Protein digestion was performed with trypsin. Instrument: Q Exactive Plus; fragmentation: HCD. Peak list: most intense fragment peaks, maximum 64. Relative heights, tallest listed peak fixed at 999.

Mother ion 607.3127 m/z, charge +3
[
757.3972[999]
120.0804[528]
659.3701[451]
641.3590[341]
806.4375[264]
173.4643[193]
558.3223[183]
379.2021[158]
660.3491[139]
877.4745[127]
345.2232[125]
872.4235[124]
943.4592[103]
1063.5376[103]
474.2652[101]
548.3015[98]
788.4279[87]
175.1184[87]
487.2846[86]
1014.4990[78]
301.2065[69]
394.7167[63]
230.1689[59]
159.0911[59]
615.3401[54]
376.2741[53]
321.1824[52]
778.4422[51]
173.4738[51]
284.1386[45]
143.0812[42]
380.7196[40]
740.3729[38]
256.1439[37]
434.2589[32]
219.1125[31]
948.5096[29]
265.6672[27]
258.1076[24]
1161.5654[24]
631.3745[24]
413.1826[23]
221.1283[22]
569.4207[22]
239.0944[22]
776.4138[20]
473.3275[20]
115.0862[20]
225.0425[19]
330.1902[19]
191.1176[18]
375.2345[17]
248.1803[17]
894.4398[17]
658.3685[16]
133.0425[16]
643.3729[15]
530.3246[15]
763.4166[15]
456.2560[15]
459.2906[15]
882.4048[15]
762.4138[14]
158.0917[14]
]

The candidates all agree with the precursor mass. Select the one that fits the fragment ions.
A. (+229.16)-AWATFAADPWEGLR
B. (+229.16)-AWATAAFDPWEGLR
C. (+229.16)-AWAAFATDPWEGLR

Answer: A

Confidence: secure, 99%
Labelled peaks:
y1	175.1184
y3	345.2232
y4	474.2652
y5	660.3491
y6	757.3972
y6^2+	379.2021
y7	872.4235
y8	943.4592
y9	1014.4990
y10	1161.5654
b1	301.2065
b2	487.2846
b3	558.3223
b4	659.3701
b5	806.4375
b6	877.4745
b7	948.5096
b8	1063.5376
y1-17	158.0917
y4-18	456.2560
y6-17	740.3729
b4-18	641.3590
b5-18	788.4279
a2	459.2906
a3	530.3246
a4	631.3745
a5	778.4422
int. AA-28	115.0862
int. AA	143.0812
int. FA-28	191.1176
int. FA	219.1125
int. PW-28	256.1439
int. AAD	258.1076
int. PW	284.1386
int. PWE	413.1826
imm F	120.0804
imm W	159.0911
cleaved tag	230.1689